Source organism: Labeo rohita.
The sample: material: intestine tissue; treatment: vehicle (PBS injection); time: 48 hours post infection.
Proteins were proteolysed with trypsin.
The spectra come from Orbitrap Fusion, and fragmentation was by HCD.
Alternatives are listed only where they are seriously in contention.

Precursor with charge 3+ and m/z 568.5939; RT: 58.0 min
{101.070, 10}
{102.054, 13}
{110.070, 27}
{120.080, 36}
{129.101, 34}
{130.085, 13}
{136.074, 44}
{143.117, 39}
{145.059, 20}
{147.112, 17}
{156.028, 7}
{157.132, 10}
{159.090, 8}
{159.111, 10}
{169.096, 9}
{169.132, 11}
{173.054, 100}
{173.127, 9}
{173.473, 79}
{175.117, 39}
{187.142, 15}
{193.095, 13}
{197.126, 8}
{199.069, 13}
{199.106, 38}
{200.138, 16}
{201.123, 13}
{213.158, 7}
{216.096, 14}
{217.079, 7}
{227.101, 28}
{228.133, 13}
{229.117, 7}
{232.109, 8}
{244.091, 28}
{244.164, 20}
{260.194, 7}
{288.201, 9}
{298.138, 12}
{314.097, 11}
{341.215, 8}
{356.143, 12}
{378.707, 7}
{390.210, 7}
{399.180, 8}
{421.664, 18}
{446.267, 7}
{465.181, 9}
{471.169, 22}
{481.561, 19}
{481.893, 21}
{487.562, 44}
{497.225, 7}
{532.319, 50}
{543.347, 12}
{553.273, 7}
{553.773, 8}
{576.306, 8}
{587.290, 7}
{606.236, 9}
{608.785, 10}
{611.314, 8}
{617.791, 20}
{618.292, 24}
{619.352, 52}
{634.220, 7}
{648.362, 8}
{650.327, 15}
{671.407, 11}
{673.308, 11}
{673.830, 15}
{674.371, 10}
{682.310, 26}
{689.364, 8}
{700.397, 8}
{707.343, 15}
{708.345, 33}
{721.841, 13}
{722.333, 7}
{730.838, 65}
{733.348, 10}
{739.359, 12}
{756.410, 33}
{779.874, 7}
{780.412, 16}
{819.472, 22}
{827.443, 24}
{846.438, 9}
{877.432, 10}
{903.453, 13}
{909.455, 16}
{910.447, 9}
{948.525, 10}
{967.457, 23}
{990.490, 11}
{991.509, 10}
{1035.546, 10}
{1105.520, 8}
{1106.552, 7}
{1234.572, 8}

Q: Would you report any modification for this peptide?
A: None to report.

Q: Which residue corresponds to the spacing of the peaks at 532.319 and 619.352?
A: A difference of 87.033 is observed; it matches serine (S), residue mass 87.032.

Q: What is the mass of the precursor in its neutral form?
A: Evaluating 3 × (m/z − 1.00728) gives 1702.760 Da.

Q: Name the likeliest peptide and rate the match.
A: DGAPEEDYAHSPFIR, secure, 99%

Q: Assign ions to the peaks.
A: 175.117 (y1); 288.201 (y2); 532.319 (y4); 619.352 (y5); 756.410 (y6); 378.707 (y6(2+)); 827.443 (y7); 553.273 (y9(2+)); 1234.572 (y10); 617.791 (y10(2+)); 682.310 (y11(2+)); 730.838 (y12(2+)); 487.562 (y12(3+)); 173.054 (b2); 244.091 (b3); 608.785 (y10-18(2+)); 673.308 (y11-18(2+)); 721.841 (y12-18(2+)); 722.333 (y12-17(2+)); 145.059 (a2); 216.096 (a3); 298.138 (int(APE)); 356.143 (int(PEE)); 471.169 (int(PEED)); 102.054 (Imm-E); 110.070 (Imm-H); 120.080 (Imm-F); 136.074 (Imm-Y); 553.773 (y9(2+) M+1); 618.292 (y10(2+) M+1)